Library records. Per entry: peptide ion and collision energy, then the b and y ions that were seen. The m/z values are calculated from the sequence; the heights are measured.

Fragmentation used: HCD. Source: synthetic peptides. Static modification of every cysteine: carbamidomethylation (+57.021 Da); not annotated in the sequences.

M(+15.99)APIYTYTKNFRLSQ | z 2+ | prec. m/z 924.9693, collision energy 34
-----
mz=147.076 ab=5 id=y1
mz=219.080 ab=33 id=b2
mz=234.108 ab=3 id=y2
mz=316.133 ab=18 id=b3
mz=347.193 ab=1 id=y3
mz=429.217 ab=16 id=b4
mz=446.754 ab=1 id=y7 2+
mz=497.277 ab=3 id=y8 2+
mz=503.294 ab=10 id=y4
mz=578.809 ab=7 id=y9 2+
mz=592.280 ab=6 id=b5
mz=629.333 ab=14 id=y10 2+
mz=650.362 ab=14 id=y5
mz=693.328 ab=4 id=b6
mz=710.865 ab=35 id=y11 2+
mz=764.405 ab=37 id=y6
mz=767.407 ab=8 id=y12 2+
mz=815.933 ab=84 id=y13 2+
mz=851.452 ab=7 id=y14 2+
mz=851.935 ab=4 id=b14 2+
mz=892.500 ab=32 id=y7
mz=993.548 ab=61 id=y8
mz=1156.611 ab=67 id=y9
mz=1257.659 ab=100 id=y10
mz=1420.722 ab=95 id=y11
mz=1533.806 ab=17 id=y12
mz=1630.859 ab=47 id=y13
mz=1701.896 ab=3 id=y14
mz=1702.862 ab=2 id=b14
-----

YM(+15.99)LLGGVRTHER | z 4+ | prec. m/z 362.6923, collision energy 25
-----
mz=175.119 ab=6 id=y1
mz=285.491 ab=3 id=y7 3+
mz=304.162 ab=4 id=y2
mz=304.498 ab=7 id=y8 3+
mz=311.106 ab=14 id=b2
mz=342.193 ab=3 id=y9 3+
mz=349.688 ab=2 id=y5 2+
mz=379.888 ab=2 id=y10 3+
mz=399.222 ab=3 id=y6 2+
mz=424.190 ab=11 id=b3
mz=427.733 ab=14 id=y7 2+
mz=428.900 ab=2 id=y11 3+
mz=456.244 ab=100 id=y8 2+
mz=504.271 ab=2 id=b9 2+
mz=512.786 ab=52 id=y9 2+
mz=542.268 ab=2 id=y4
mz=569.328 ab=7 id=y10 2+
-----

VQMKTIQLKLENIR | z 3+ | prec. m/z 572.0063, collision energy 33
-----
mz=175.119 ab=18 id=y1
mz=228.134 ab=67 id=b2
mz=288.203 ab=2 id=y2
mz=359.175 ab=4 id=b3
mz=386.737 ab=11 id=y6 2+
mz=402.246 ab=16 id=y3
mz=443.279 ab=4 id=y7 2+
mz=507.309 ab=7 id=y8 2+
mz=531.289 ab=31 id=y4
mz=563.851 ab=11 id=y9 2+
mz=588.317 ab=2 id=b5
mz=592.365 ab=2 id=b10 2+
mz=614.375 ab=40 id=y10 2+
mz=644.373 ab=76 id=y5
mz=678.422 ab=42 id=y11 2+
mz=701.401 ab=4 id=b6
mz=743.942 ab=100 id=y12 2+
mz=772.468 ab=38 id=y6
mz=807.972 ab=11 id=y13 2+
mz=829.460 ab=4 id=b7
mz=885.552 ab=22 id=y7
mz=942.544 ab=4 id=b8
mz=1013.610 ab=16 id=y8
mz=1126.694 ab=7 id=y9
mz=1227.742 ab=7 id=y10
-----

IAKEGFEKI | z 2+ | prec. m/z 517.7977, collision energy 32
-----
mz=132.102 ab=14 id=y1
mz=185.128 ab=33 id=b2
mz=260.197 ab=41 id=y2
mz=313.223 ab=7 id=b3
mz=389.239 ab=11 id=y3
mz=425.737 ab=72 id=y7 2+
mz=442.266 ab=23 id=b4
mz=452.250 ab=18 id=b8 2+
mz=461.256 ab=90 id=y8 2+
mz=499.287 ab=11 id=b5
mz=593.329 ab=36 id=y5
mz=646.356 ab=9 id=b6
mz=722.372 ab=61 id=y6
mz=775.398 ab=31 id=b7
mz=850.467 ab=89 id=y7
mz=903.493 ab=19 id=b8
mz=921.504 ab=100 id=y8
-----

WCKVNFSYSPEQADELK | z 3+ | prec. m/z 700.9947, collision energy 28
-----
mz=147.113 ab=5 id=y1
mz=260.197 ab=8 id=y2
mz=347.117 ab=7 id=b2
mz=389.239 ab=3 id=y3
mz=461.716 ab=5 id=b7 2+
mz=465.232 ab=64 id=y8 2+
mz=475.212 ab=3 id=b3
mz=504.266 ab=7 id=y4
mz=508.748 ab=21 id=y9 2+
mz=543.247 ab=4 id=b8 2+
mz=574.281 ab=4 id=b4
mz=575.304 ab=12 id=y5
mz=586.763 ab=5 id=b9 2+
mz=688.324 ab=3 id=b5
mz=703.362 ab=14 id=y6
mz=832.405 ab=15 id=y7
mz=835.392 ab=5 id=b6
mz=877.933 ab=5 id=y15 2+
mz=921.394 ab=2 id=b15 2+
mz=922.424 ab=11 id=b7
mz=929.457 ab=100 id=y8
mz=957.949 ab=4 id=y16 2+
mz=1016.490 ab=32 id=y9
mz=1085.487 ab=5 id=b8
mz=1172.519 ab=7 id=b9
mz=1179.553 ab=14 id=y10
mz=1266.585 ab=4 id=y11
-----

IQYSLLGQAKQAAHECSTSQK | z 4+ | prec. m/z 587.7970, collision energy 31
-----
mz=147.113 ab=26 id=y1
mz=242.150 ab=47 id=b2
mz=488.711 ab=16 id=y8 2+
mz=544.258 ab=21 id=y15 3+
mz=581.953 ab=35 id=y16 3+
mz=619.648 ab=19 id=y17 3+
mz=623.778 ab=5 id=y11 2+
mz=648.658 ab=43 id=y18 3+
mz=687.825 ab=13 id=y12 2+
mz=703.013 ab=63 id=y19 3+
mz=710.314 ab=17 id=y6
mz=723.344 ab=18 id=y13 2+
mz=745.699 ab=17 id=y20 3+
mz=787.373 ab=6 id=y14 2+
mz=815.884 ab=100 id=y15 2+
mz=839.356 ab=7 id=y7
mz=872.426 ab=47 id=y16 2+
mz=928.968 ab=19 id=y17 2+
mz=972.484 ab=21 id=y18 2+
mz=976.415 ab=13 id=y8
mz=1118.490 ab=7 id=y10
-----

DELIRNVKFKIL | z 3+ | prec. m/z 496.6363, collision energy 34
-----
mz=132.102 ab=98 id=y1
mz=245.077 ab=100 id=b2
mz=245.186 ab=28 id=y2
mz=324.726 ab=5 id=y5 2+
mz=358.161 ab=14 id=b3
mz=373.281 ab=19 id=y3
mz=374.260 ab=4 id=y6 2+
mz=509.332 ab=18 id=y8 2+
mz=520.349 ab=17 id=y4
mz=558.314 ab=21 id=b9 2+
mz=565.874 ab=48 id=y9 2+
mz=622.416 ab=63 id=y10 2+
mz=627.346 ab=8 id=b5
mz=648.444 ab=18 id=y5
mz=678.904 ab=30 id=b11 2+
mz=686.937 ab=19 id=y11 2+
mz=741.389 ab=21 id=b6
mz=840.457 ab=14 id=b7
mz=968.552 ab=17 id=b8
mz=1115.621 ab=9 id=b9
-----

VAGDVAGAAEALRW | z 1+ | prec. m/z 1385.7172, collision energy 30
-----
mz=205.097 ab=2 id=y1
mz=343.161 ab=6 id=b4
mz=361.198 ab=4 id=y2
mz=442.230 ab=2 id=b5
mz=474.282 ab=3 id=y3
mz=513.267 ab=6 id=b6
mz=545.319 ab=25 id=y4
mz=570.288 ab=5 id=b7
mz=641.325 ab=6 id=b8
mz=674.362 ab=2 id=y5
mz=712.362 ab=4 id=b9
mz=745.399 ab=3 id=y6
mz=816.436 ab=3 id=y7
mz=841.405 ab=8 id=b10
mz=873.458 ab=3 id=y8
mz=912.442 ab=5 id=b11
mz=944.495 ab=4 id=y9
mz=1025.526 ab=3 id=b12
mz=1043.563 ab=100 id=y10
mz=1158.590 ab=2 id=y11
mz=1181.627 ab=17 id=b13
mz=1215.612 ab=3 id=y12
-----

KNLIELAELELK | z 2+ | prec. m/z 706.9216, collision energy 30
-----
mz=147.113 ab=56 id=y1
mz=243.145 ab=19 id=b2
mz=260.197 ab=80 id=y2
mz=356.229 ab=41 id=b3
mz=389.239 ab=25 id=y3
mz=391.742 ab=3 id=b7 2+
mz=456.263 ab=5 id=b8 2+
mz=469.313 ab=35 id=b4
mz=502.324 ab=27 id=y4
mz=512.805 ab=5 id=b9 2+
mz=577.327 ab=5 id=b10 2+
mz=598.356 ab=21 id=b5
mz=631.366 ab=23 id=y5
mz=702.403 ab=44 id=y6
mz=711.440 ab=21 id=b6
mz=782.477 ab=21 id=b7
mz=815.487 ab=37 id=y7
mz=911.520 ab=51 id=b8
mz=944.530 ab=100 id=y8
mz=1024.604 ab=29 id=b9
mz=1057.614 ab=71 id=y9
mz=1153.646 ab=68 id=b10
mz=1170.698 ab=57 id=y10
mz=1266.730 ab=23 id=b11
mz=1284.741 ab=63 id=y11
-----

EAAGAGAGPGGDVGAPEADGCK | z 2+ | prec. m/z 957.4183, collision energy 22
-----
mz=147.113 ab=4 id=y1
mz=329.146 ab=6 id=b4
mz=364.165 ab=21 id=y3
mz=400.183 ab=15 id=b5
mz=457.204 ab=13 id=b6
mz=479.192 ab=11 id=y4
mz=528.241 ab=36 id=b7
mz=550.229 ab=14 id=y5
mz=585.263 ab=26 id=b8
mz=665.291 ab=12 id=y14 2+
mz=682.315 ab=3 id=b9
mz=693.801 ab=20 id=y15 2+
mz=729.320 ab=10 id=y16 2+
mz=739.337 ab=7 id=b10
mz=757.831 ab=39 id=y17 2+
mz=776.324 ab=100 id=y7
mz=793.349 ab=17 id=y18 2+
mz=796.358 ab=3 id=b11
mz=821.860 ab=36 id=y19 2+
mz=847.361 ab=16 id=y8
mz=857.378 ab=33 id=y20 2+
mz=904.383 ab=48 id=y9
mz=911.385 ab=9 id=b12
mz=1003.451 ab=22 id=y10
mz=1010.454 ab=20 id=b13
mz=1067.475 ab=7 id=b14
mz=1118.478 ab=9 id=y11
mz=1138.512 ab=43 id=b15
mz=1175.500 ab=11 id=y12
mz=1232.521 ab=4 id=y13
mz=1329.574 ab=63 id=y14
mz=1364.608 ab=4 id=b17
mz=1386.595 ab=76 id=y15
mz=1435.645 ab=4 id=b18
mz=1457.633 ab=15 id=y16
mz=1514.654 ab=24 id=y17
mz=1550.672 ab=6 id=b19
-----